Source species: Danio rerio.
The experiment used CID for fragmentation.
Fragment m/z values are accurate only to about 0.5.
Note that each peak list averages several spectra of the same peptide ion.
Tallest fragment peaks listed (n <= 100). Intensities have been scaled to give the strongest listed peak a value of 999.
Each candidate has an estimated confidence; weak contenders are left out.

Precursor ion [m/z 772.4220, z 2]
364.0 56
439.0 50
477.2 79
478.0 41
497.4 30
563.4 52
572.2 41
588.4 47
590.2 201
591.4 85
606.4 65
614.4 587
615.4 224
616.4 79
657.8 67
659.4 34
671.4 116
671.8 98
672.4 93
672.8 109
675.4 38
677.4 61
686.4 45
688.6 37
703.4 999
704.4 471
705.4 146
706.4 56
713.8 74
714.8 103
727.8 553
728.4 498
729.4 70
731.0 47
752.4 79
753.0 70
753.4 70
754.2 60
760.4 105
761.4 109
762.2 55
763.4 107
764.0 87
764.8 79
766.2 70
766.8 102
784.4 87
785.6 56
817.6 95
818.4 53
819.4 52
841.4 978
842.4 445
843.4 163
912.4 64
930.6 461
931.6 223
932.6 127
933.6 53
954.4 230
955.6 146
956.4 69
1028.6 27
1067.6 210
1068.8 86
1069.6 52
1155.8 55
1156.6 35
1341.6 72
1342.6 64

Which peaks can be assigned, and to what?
{"y6": 614.4, "y8": 784.4, "y9": 841.4, "y10": 954.4, "y11": 1067.6, "b3": 364.0, "b4": 477.2, "b5": 590.2, "b6": 703.4, "b7": 760.4, "b8": 817.6, "b9": 930.6, "b11": 1155.8, "b13": 1341.6, "b5-H2O": 572.2, "b9-H2O": 912.4, "a6": 675.4, "parent-H2O++": 763.4, "y6 isotope": 615.4, "b6 isotope": 704.4, "y8 isotope": 785.6, "b8 isotope": 818.4, "y9 isotope": 842.4, "b9 isotope": 931.6, "y10 isotope": 955.6, "b13 isotope": 1342.6}

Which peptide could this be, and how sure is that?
{"YEALLLGGLPQEGLA": "99%"}

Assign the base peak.
The annotation at m/z 703.4 is b6, which stands for the first 6 residues (YEALLL), charge 1+.

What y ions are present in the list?
y6, y8, y9, y10 and y11.

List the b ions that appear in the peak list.
b3, b4, b5, b6, b7, b8, b9, b11 and b13.

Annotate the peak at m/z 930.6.
The ion b9 accounts for m/z 930.6: the first 9 residues (YEALLLGGL), charge 1+.